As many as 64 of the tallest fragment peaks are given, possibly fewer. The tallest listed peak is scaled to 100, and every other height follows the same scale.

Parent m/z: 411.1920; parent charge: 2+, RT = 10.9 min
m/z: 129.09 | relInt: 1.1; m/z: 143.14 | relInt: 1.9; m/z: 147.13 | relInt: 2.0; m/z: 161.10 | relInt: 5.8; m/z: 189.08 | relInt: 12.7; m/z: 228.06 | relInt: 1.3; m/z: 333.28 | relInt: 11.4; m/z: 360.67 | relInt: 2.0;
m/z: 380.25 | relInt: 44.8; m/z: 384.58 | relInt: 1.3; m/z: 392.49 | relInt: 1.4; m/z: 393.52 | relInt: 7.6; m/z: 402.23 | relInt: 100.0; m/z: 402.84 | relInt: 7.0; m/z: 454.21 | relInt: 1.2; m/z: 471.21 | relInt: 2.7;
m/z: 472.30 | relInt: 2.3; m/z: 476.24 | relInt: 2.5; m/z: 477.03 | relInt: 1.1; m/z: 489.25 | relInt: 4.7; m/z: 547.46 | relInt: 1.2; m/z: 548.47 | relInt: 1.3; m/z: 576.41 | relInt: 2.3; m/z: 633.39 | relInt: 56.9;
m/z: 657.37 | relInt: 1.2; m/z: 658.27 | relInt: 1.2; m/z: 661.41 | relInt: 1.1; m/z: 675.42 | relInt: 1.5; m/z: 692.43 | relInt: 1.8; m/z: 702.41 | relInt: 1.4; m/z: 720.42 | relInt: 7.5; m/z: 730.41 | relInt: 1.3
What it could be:
1. TSGNEWK (confidence 99%)
Formula: C35H52N10O13; Calculated mass: 820.3715 Da
Assignments:
y1	147.13
a2	161.10
b2	189.08
y2	333.28
parent-H2O 2+	402.23
b5-H2O	471.21
b5	489.25
y4	576.41
y5	633.39
y6	720.42

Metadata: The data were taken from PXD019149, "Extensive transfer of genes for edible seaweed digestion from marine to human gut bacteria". Organism(s): Bacteroides thetaiotaomicron. Recorded for this sample: strain: 3731. The peptides result from digestion with trypsin. Spectra from LTQ Orbitrap Classic, fragmentation method CID. Low-resolution MS/MS; allow 0.5 m/z on fragment masses.